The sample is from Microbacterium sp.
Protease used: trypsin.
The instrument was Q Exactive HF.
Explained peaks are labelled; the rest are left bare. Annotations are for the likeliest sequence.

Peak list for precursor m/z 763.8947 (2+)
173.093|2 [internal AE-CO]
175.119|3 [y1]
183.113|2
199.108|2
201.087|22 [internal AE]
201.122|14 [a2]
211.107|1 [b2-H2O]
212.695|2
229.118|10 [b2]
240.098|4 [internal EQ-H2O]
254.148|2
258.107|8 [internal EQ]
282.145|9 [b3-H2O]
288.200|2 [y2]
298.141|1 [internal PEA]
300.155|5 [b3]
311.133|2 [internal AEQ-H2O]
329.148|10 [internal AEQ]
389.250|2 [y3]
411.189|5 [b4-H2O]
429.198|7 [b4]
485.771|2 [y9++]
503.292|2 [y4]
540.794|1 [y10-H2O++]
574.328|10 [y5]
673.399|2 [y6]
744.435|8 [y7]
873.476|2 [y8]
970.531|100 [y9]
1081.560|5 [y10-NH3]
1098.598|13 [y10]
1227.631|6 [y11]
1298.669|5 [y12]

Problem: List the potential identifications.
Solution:
  EVAEQPEAVANTIR (prob. 0.99)

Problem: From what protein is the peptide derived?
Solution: Glutamine--fructose-6-phosphate transaminase (Isomerizing) (glmS, A0ACD4B807, Microbacterium maritypicum), residues 260 to 273.

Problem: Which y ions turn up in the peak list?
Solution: y1, y2, y3, y4, y5, y6, y7, y8, y9, y10, y11 and y12.

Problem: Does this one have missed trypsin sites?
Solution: None were missed.